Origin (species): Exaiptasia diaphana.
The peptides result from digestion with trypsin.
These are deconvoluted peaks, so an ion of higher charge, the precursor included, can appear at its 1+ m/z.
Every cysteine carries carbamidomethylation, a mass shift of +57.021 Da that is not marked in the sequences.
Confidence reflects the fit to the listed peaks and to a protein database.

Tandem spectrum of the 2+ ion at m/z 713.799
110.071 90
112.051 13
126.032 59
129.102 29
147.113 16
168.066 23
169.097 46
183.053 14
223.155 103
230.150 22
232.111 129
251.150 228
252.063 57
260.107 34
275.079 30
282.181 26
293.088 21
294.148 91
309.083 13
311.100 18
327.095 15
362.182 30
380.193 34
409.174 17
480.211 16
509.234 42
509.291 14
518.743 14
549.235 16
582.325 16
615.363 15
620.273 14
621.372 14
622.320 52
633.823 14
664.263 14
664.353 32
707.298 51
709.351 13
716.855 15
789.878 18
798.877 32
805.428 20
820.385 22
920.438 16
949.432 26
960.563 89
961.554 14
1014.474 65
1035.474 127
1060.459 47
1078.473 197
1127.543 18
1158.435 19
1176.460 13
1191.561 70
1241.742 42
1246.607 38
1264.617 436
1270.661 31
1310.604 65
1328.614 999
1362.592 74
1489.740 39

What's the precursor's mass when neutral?
The value is 1425.583 Da, the product of (m/z − 1.00728) and 2.

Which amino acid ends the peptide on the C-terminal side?
Lysine, written K.

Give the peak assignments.
147.11	y1 +K
294.15	y2 +M[Oxidation]
409.17	y3 +D
480.21	y4 +A
251.15	b2 +HL
380.19	b3 +E
509.23	b4 +E
622.32	b5 +L
709.35	b6 +S
129.10	y1-H2O
230.15	y2-CH4SO
549.24	y5-H3PO4
620.27	y6-H3PO4
707.30	y7-H3PO4
820.39	y8-H3PO4
949.43	y9-H3PO4
1078.47	y10-H3PO4
1158.44	y10-H2O
1191.56	y11-H3PO4
362.18	b3-H2O
1035.47	b10-H3PO4
223.16	a2
110.07	immonium H

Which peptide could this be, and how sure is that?
HLEELSAS[Phospho]ADM[Oxidation]K
Confidence: secure, 98%

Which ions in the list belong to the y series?
y1, y2, y3 and y4.

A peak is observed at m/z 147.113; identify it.
The ion y1 gives the peak at m/z 147.113; it corresponds to the last residue (K), charge 1+.

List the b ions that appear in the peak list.
b2, b3, b4, b5 and b6.

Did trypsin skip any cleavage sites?
Zero.